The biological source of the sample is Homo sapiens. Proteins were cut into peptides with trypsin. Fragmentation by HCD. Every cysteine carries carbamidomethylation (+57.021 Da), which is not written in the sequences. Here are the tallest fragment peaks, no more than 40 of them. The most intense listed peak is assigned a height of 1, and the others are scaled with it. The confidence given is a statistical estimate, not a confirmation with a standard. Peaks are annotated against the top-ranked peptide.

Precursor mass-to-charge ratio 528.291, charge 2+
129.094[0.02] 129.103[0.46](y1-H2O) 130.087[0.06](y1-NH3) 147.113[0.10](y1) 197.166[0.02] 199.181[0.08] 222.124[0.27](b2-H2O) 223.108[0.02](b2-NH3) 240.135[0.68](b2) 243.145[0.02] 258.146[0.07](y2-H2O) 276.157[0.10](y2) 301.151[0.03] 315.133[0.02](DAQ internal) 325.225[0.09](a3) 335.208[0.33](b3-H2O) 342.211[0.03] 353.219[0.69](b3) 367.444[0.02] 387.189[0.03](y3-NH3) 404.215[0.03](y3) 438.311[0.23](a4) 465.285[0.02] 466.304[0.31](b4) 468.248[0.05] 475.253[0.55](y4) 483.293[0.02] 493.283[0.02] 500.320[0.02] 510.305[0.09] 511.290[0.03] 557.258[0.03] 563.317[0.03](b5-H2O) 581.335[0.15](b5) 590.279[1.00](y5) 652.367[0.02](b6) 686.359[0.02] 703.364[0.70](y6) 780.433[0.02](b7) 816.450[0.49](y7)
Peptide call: (pyro)-QKIIDAQEK (almost certain)
Modifications: cyclisation to pyroglutamate on the N-terminus | Share of listed intensity explained: 92% | Bonds covered: 7 of 8 | Precursor neutral mass: 1054.567 Da